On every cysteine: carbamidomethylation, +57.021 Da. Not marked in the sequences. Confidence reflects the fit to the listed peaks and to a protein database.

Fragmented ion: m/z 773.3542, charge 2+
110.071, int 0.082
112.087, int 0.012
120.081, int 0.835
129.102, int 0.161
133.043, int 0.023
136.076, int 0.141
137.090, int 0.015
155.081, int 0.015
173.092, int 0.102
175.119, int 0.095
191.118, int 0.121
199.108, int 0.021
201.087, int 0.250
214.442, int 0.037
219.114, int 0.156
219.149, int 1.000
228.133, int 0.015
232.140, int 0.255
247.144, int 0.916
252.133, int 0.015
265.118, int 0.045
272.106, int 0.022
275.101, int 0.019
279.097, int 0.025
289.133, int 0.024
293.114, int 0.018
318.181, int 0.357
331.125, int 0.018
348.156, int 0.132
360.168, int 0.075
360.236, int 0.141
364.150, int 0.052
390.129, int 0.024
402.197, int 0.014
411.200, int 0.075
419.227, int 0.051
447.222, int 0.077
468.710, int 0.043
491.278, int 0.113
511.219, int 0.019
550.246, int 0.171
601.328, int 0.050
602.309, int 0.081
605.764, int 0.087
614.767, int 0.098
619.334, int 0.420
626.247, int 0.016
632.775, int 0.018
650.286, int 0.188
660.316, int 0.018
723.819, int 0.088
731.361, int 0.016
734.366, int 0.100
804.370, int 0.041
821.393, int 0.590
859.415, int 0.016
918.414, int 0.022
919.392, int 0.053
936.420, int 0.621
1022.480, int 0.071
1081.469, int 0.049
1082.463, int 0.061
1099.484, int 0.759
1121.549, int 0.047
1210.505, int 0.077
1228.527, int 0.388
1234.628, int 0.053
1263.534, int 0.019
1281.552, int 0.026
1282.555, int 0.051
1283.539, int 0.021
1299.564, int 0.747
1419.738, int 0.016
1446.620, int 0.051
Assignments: y1 (175.119), y2 (232.140), y3 (360.236), y4 (491.278), y5 (619.334), y6 (734.366), y7 (821.393), y7++ (411.200), y8 (936.420), y8++ (468.710), y9 (1099.484), y9++ (550.246), y10 (1228.527), y10++ (614.767), y11 (1299.564), y11++ (650.286), y12 (1446.620), y12++ (723.819), b2 (247.144), b3 (318.181), b4 (447.222), y5-NH3 (602.309), y7-NH3 (804.370), y7-H2O++ (402.197), y8-H2O (918.414), y8-NH3 (919.392), y9-H2O (1081.469), y9-NH3 (1082.463), y10-H2O (1210.505), y10-H2O++ (605.764), y11-H2O (1281.552), a2 (219.149), a4 (419.227), AE-CO internal (173.092), FA-CO internal (191.118), AE internal (201.087), FA internal (219.114), EY-CO internal (265.118), EY-H2O internal (275.101), YD internal (279.097), EY internal (293.114), SDQ internal (331.125), FAE internal (348.156), AEY internal (364.150), FAEY internal (511.219), imm. R-NH3 (112.087), imm. F (120.081), imm. Y (136.076)
Peptide call: VFAEYDSDQMKGR, 99%
Modifications: none
Chemical formula: C66H100N18O23S
Calculated mass: 1544.6929 Da
Protein: Uncharacterized protein (DPMN_145644, A0A9D4J1D9)
Observed mass: 1544.694 Da
Order not fixed by the main ion series: none
Probable co-eluting peptide: CKAPTVENGKLVYQAHFNSR (3+), giving b2 (289.133), b3 (360.168), y6 (731.361), y7 (859.415), y8 (1022.480), y9 (1121.549), y10 (1234.628)

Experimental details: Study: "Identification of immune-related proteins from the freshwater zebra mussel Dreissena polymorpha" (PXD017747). Sampled organism(s): Dreissena polymorpha. The protease used was trypsin. Spectra from Q Exactive HF.